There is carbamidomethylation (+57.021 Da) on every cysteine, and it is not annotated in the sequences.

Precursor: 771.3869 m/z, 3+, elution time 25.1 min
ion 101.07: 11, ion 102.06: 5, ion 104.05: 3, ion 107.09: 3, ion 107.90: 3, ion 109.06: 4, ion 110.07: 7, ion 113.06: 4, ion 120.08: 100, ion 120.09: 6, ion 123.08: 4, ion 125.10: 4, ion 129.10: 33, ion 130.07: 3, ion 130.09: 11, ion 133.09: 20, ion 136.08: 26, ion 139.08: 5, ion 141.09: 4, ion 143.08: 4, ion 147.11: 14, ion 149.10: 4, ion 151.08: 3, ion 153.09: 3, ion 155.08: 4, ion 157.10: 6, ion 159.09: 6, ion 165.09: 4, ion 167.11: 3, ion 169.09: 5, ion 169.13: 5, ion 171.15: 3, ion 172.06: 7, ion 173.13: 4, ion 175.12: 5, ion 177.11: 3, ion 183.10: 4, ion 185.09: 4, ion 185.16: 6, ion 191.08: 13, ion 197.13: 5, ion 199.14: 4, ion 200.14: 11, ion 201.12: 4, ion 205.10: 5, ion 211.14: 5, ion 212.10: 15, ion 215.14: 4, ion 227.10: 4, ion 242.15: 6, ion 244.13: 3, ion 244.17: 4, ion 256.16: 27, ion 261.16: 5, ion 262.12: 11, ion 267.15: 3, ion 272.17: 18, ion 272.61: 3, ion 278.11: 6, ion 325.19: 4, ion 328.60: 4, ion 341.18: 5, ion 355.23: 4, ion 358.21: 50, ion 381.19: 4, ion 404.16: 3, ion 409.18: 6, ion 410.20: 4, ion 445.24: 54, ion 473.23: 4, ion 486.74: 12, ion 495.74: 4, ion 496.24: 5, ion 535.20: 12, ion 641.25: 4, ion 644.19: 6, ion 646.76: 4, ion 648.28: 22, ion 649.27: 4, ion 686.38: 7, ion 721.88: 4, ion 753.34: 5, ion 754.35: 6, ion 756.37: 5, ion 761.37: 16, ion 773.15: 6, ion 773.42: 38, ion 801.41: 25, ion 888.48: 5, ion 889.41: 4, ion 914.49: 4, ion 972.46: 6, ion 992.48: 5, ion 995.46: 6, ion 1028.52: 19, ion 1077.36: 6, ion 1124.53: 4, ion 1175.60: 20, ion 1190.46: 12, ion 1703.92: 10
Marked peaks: imm(Q) 101.07 | imm(M) 104.05 | imm(F) 120.08 | y1-H2O 129.10 | y1-NH3 130.09 | y1 147.11 | b2-CH4SO 155.08 | internal SP-CO 157.10 | internal IS-CO 173.13 | internal SP 185.09 | a2 191.08 | internal IS 201.12 | b3-CH4SO 212.10 | internal LQ 242.15 | y2-NH3 244.13 | y2 261.16 | internal FN 262.12 | y3-NH3 341.18 | internal LLQ 355.23 | y3 358.21 | b4 404.16 | y4 445.24 | b5 535.20 | b6 648.28 | y6 686.38 | b7 761.37 | y7 801.41 | y8 914.49 | b9-H2O 972.46 | y10 1175.60
Sequences that fit: {"M[+15.9949]AGQMLLQTFFNIDQISPNK": "75%", "MAGQM[+15.9949]LLQTFFNIDQISPNK": "25%"}
Taxon: Homo sapiens
Observed mass: 2311.139 Da

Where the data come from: Sample origin: Homo sapiens. Enzyme: trypsin. The technique used to fragment the peptides was HCD.